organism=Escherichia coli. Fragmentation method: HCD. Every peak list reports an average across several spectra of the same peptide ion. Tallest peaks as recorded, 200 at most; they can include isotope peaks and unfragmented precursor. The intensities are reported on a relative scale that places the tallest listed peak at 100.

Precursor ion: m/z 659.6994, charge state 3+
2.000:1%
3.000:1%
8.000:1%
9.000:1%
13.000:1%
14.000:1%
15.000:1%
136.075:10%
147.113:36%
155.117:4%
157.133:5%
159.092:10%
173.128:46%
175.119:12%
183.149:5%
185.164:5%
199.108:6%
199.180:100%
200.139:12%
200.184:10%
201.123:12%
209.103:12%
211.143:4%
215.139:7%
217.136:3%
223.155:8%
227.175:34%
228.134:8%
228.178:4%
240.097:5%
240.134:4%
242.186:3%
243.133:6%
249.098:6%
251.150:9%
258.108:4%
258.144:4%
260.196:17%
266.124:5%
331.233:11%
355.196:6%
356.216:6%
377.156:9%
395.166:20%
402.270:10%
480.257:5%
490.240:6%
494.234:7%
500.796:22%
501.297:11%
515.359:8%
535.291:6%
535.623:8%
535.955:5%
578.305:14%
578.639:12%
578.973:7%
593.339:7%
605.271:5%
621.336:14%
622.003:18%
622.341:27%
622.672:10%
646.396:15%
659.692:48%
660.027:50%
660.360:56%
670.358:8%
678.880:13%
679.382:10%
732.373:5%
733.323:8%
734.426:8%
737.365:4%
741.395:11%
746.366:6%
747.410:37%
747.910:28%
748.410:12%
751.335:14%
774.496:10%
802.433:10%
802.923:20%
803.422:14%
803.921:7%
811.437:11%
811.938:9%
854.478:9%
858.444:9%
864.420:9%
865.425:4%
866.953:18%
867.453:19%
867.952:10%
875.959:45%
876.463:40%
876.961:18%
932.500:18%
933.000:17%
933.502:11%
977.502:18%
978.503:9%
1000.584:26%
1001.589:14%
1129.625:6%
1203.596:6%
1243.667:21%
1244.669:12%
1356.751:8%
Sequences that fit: {"IIEQHINEPEKMLAALK": "99%"}
Modifications: none
Formula: C88H149N23O26S
Theoretical neutral mass: 1976.0765 Da
Intensity explained: 79%
Bonds covered: 15 of 16
From protein: Tryptophan synthase alpha chain (trpA, P0A877)
Protein positions: 240-256
Species: Escherichia coli
Residues the ladder does not order: P9-E10
Ions assigned: 147.11 [y1+], 199.18 [a2+], 200.14 [int. IN-CO], 200.18 [a2+ M+1], 215.14 [int. IE-CO], 223.16 [int. HI-CO], 227.18 [b2+], 228.13 [int. IN], 228.18 [b2+ M+1], 240.10 [int. EQ-H2O], 240.13 [int. EK-H2O], 242.19 [y2-H2O+], 243.13 [int. IE], 251.15 [int. HI], 258.11 [int. EQ], 258.14 [int. EK], 260.20 [y2+], 266.12 [int. QH], 331.23 [y3+], 355.20 [int. PEK], 356.22 [b3+], 377.16 [int. EQH-H2O], 395.17 [int. EQH], 402.27 [y4+], 494.23 [int. HINE], 500.80 [y9++], 501.30 [y9++ M+1], 515.36 [y5+], 593.34 [a5+], 621.34 [b5+], 622.00 [y16+++], 622.34 [y11++], 646.40 [y6+], 659.69 [precursor+++], 660.03 [precursor+++ M+1], 660.36 [precursor+++ M+2], 670.36 [int. PEKMLA], 678.88 [y12++], 679.38 [y12++ M+1], 747.41 [y13++], 747.91 [y13++ M+1], 748.41 [y13++ M+2], 774.50 [y7+], 802.43 [y14-H2O++], 802.92 [y14-NH3++], 803.42 [y14-NH3++ M+1], 803.92 [y14-NH3++ M+2], 811.44 [y14++], 811.94 [y14++ M+1], 866.95 [y15-H2O++], 867.45 [y15-H2O++ M+1], 867.95 [y15-H2O++ M+2], 875.96 [y15++], 876.46 [y15++ M+1], 876.96 [y15++ M+2], 932.50 [y16++], 933.00 [y16++ M+1], 933.50 [y16++ M+2], 977.50 [b8+], 978.50 [b8+ M+1], 1000.58 [y9+], 1001.59 [y9+ M+1], 1129.63 [y10+], 1203.60 [b10+], 1243.67 [y11+], 1244.67 [y11+ M+1], 1356.75 [y12+]